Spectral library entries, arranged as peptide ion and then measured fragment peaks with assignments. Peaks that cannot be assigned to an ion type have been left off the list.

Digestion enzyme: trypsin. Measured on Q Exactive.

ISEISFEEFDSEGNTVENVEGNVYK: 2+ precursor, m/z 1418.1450
120.081|19% <imm F>,
129.102|18% <y1-H2O>,
147.112|23% <y1>,
183.112|24% <b2-H2O>,
199.071|13% <SE-H2O internal>,
201.123|30% <b2>,
217.081|19% <SE internal>,
310.176|15% <y2>,
312.155|22% <b3-H2O>,
330.165|30% <b3>,
364.149|18% <SFE internal>,
406.159|21% <FEE internal>,
409.244|26% <y3>,
415.254|20% <a4>,
417.199|17% <SEIS internal>,
443.248|19% <b4>,
477.232|13% <EISF internal>,
493.191|24% <SFEE internal>,
523.286|17% <y4>,
580.307|100% <y5>,
709.353|42% <y6>,
808.422|19% <y7>,
922.460|56% <y8>,
1051.501|70% <y9>,
1150.569|29% <y10>,
1251.617|21% <y11>,
1422.681|41% <y13>,
1551.720|13% <y14>,
1638.757|23% <y15>,
1753.781|23% <y16>
Match confidence: 0.99